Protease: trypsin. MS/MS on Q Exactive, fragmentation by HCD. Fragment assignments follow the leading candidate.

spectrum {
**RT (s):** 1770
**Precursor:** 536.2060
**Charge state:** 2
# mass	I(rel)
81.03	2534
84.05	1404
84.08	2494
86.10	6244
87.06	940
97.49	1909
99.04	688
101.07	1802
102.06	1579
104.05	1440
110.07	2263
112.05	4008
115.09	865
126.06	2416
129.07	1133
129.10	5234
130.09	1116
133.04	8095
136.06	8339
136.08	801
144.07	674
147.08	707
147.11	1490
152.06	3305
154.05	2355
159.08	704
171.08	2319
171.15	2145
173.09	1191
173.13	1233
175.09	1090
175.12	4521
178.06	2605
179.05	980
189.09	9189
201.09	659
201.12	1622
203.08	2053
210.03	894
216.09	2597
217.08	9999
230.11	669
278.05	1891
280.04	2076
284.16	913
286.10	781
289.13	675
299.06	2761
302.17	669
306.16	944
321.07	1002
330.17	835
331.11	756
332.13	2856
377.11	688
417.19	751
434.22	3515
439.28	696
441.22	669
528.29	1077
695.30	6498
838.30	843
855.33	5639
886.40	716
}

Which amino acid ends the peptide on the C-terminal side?
That is arginine (R).

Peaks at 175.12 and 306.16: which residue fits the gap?
The step is 131.04; methionine (M) has residue mass 131.04 and matches it.

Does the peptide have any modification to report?
Yes, list carbamidomethylation on C3 and carbamidomethylation on C4.

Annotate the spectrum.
{"b2+": 217.08, "a2+": 189.09, "Imm-C(cam)": 133.04, "y6+": 695.30, "y7+": 855.33, "y1+": 175.12, "y4+": 434.22, "Imm-E": 102.06, "Imm-M": 104.05, "Imm-E-H2O": 84.05, "y2+": 306.16, "y7-NH3+": 838.30, "y4-NH3+": 417.19, "b3+": 377.11, "y2-NH3+": 289.13, "internal TGA": 230.11}

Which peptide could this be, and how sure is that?
SEC[+57.0215]C[+57.0215]TGAMR (probable)

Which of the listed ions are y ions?
y1, y2, y4, y6 and y7.

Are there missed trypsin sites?
No missed cleavages.

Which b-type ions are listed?
b2 and b3.

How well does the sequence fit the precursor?
The error is +2.9 ppm relative to the theoretical m/z of 536.2044.